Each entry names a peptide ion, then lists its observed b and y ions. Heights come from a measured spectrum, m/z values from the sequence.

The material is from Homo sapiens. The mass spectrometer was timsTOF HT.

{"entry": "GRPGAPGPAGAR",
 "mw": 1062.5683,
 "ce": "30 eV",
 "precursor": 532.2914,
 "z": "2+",
 "mz_array": [374.215,439.241,528.289,536.294,593.315,625.342,753.400,761.405,818.427,850.453],
 "intensity_array": [860,643,348,999,287,730,565,374,782,469],
 "ann": ["y_4","b_5","y_6","b_6","b_7","y_7","y_9","b_9","b_10","y_10"]}

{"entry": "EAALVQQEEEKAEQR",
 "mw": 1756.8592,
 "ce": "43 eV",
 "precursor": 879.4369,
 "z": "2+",
 "mz_array": [272.124,303.178,385.208,484.277,612.335,760.395,889.437,1018.480,1127.521,1146.539,1274.597,1373.666],
 "intensity_array": [749,999,779,649,979,390,480,370,290,410,519,480],
 "ann": ["b_3","y_2","b_4","b_5","b_6","y_6","y_7","y_8","b_10","y_9","y_10","y_11"]}

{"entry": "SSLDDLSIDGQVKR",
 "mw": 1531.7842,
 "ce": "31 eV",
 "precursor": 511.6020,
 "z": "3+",
 "mz_array": [402.282,451.756,508.298,565.812,623.325,702.389,815.473,902.505],
 "intensity_array": [503,999,718,313,529,320,653,529],
 "ann": ["y_3","y_8++","y_9++","y_10++","y_11++","y_6","y_7","y_8"]}

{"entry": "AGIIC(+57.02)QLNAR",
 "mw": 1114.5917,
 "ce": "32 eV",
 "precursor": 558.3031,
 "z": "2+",
 "mz_array": [360.199,473.283,601.342,643.323,761.372,874.456,987.540,1044.562],
 "intensity_array": [447,310,999,440,298,410,348,348],
 "ann": ["y_3","y_4","y_5","b_6","y_6","y_7","y_8","y_9"]}

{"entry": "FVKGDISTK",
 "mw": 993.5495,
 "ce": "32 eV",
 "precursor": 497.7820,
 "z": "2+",
 "mz_array": [248.160,335.193,448.277,563.304,620.325,660.372,748.420,847.488,848.451],
 "intensity_array": [600,348,685,196,999,533,365,449,342],
 "ann": ["y_2","y_3","y_4","y_5","y_6","b_6","y_7","y_8","b_8"]}

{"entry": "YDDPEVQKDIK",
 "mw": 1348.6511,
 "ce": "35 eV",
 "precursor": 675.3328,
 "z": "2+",
 "mz_array": [260.197,394.124,491.177,503.319,631.377,719.288,730.446,859.488,956.541,1071.568,1090.469,1186.595],
 "intensity_array": [540,358,465,471,239,195,226,616,289,999,427,603],
 "ann": ["y_2","b_3","b_4","y_4","y_5","b_6","y_6","y_7","y_8","y_9","b_9","y_10"]}

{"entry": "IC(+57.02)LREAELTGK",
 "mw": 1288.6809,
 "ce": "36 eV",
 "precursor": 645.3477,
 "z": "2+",
 "mz_array": [204.134,305.182,387.206,418.266,547.309,618.346,743.387,872.429,985.514,1086.561,1143.583],
 "intensity_array": [465,999,80,225,97,114,109,600,204,219,159],
 "ann": ["y_2","y_3","b_3","y_4","y_5","y_6","b_6","b_7","b_8","b_9","b_10"]}

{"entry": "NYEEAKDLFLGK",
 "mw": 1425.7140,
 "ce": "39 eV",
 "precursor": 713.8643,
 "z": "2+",
 "mz_array": [278.114,317.218,407.156,464.287,536.199,577.371,607.236,692.398,820.493,850.358,891.530,963.442,1020.572,1149.615,1223.594],
 "intensity_array": [734,453,851,718,874,281,320,297,648,375,999,539,351,437,180],
 "ann": ["b_2","y_3","b_3","y_4","b_4","y_5","b_5","y_6","y_7","b_7","y_8","b_8","y_9","y_10","b_10"]}

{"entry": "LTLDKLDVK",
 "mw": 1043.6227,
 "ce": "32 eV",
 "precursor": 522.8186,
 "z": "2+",
 "mz_array": [246.181,361.208,474.292,571.345,602.387,717.414,799.456,830.498,898.524,931.546],
 "intensity_array": [999,390,816,353,542,432,305,225,719,536],
 "ann": ["y_2","y_3","y_4","b_5","y_5","y_6","b_7","y_7","b_8","y_8"]}

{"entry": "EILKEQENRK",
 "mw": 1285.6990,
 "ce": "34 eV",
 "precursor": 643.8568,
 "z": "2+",
 "mz_array": [546.299,674.358,741.414,803.401,931.496,1044.580],
 "intensity_array": [449,496,697,999,302,684],
 "ann": ["y_4","y_5","b_6","y_6","y_7","y_8"]}

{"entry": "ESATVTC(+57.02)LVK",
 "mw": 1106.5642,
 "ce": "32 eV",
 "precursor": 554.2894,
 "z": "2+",
 "mz_array": [217.082,246.181,359.265,389.167,488.235,519.296,620.344,719.412,820.460,891.497,978.529],
 "intensity_array": [552,398,509,440,332,296,999,950,384,329,315],
 "ann": ["b_2","y_2","y_3","b_4","b_5","y_4","y_5","y_6","y_7","y_8","y_9"]}